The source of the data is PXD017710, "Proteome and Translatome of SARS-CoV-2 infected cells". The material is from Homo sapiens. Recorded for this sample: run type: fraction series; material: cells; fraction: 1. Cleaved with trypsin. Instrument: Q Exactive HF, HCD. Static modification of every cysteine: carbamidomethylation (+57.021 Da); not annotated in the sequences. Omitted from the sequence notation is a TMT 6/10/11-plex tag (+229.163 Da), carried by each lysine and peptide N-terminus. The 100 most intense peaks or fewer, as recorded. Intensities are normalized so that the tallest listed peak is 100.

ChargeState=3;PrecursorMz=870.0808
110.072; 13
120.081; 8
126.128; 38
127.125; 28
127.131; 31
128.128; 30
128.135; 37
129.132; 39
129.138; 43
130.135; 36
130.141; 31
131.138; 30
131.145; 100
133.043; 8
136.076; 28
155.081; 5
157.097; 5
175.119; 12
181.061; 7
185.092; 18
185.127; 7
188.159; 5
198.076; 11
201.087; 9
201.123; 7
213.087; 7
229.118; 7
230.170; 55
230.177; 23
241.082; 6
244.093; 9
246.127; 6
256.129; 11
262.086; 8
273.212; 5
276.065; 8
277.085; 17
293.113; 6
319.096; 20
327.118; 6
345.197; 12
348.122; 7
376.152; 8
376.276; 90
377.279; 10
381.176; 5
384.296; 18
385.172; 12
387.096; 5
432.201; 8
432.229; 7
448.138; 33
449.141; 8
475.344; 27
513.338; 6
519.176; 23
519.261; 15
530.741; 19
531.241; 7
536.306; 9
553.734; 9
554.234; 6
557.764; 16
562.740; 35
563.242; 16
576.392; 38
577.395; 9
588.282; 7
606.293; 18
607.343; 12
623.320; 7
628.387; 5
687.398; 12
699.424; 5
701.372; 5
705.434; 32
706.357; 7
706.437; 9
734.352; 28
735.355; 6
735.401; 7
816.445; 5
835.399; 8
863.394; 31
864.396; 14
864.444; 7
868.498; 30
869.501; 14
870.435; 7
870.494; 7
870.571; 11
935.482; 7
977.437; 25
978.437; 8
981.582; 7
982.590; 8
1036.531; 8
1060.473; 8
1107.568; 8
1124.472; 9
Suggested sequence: DSSSQENM[+15.9949]VEDCLYETVK
Certainty: 99%
PTMs: oxidation on M8 | Chemical formula: C102[13C]8H176N24[15N]2O42S2 | Calculated mass: 2607.2086 Da | Matched intensity: 60% | Bonds covered: 13 of 17 | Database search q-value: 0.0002
Fragment ions: y1 +K (376.276), y2 +V (475.344), y3 +T (576.392), y4 +E (705.434), y6 +LY (981.582), b1 +D (345.197), b2 +S (432.229), b3 +S (519.261), b4 +S (606.293), b5 +Q (734.352), b6 +E (863.394), b7 +N (977.437), b8 +M[+15.9949] (1124.472), b4-H2O (588.282), b8-CH4SO (1060.473), a5 (706.357), a6 (835.399), int M[+15.9949]VE (376.152), immonium C(cam) (133.043), immonium Y (136.076), tag ion (230.170), reporter ion (126.128), reporter ion (127.125), reporter ion (127.131), reporter ion (128.128), reporter ion (128.135), reporter ion (129.132), reporter ion (129.138), reporter ion (130.135), reporter ion (130.141), reporter ion (131.138), reporter ion (131.145), y1 iso1 (377.279), y3 iso1 (577.395), y4 iso1 (706.437), b5 iso1 (735.355), b6 iso1 (864.396), b7 iso1 (978.437), y6 iso1 (982.590)